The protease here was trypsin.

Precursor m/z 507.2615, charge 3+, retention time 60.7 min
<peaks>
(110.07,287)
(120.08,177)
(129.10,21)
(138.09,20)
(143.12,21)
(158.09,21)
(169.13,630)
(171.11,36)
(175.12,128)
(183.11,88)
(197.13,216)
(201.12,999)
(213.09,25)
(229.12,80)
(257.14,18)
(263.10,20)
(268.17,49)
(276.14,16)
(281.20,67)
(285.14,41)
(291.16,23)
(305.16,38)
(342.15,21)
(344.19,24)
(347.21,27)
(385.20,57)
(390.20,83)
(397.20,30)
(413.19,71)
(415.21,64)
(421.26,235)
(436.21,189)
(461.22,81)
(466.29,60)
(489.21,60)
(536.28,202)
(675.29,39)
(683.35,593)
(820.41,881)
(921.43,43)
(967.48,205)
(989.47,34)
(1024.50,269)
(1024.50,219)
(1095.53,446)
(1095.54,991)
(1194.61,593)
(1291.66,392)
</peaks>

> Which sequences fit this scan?
DLPVAGFHFDFVR
Confidence in the match: 99%

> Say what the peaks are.
y1 175.12, y3 421.26, y4 536.28, y5 683.35, y6 820.41, y7 967.48, y8 1024.50, y9 1095.54, y10 1194.61, y11 1291.66, b2 229.12, y1-NH3 158.09, a2 201.12, int. PV-CO 169.13, int. PV 197.13, int. FD 263.10, int. PVA 268.17, int. AGF 276.14, int. FH 285.14, int. GFH 342.15, int. AGFH 413.19, immonium H 110.07, immonium F 120.08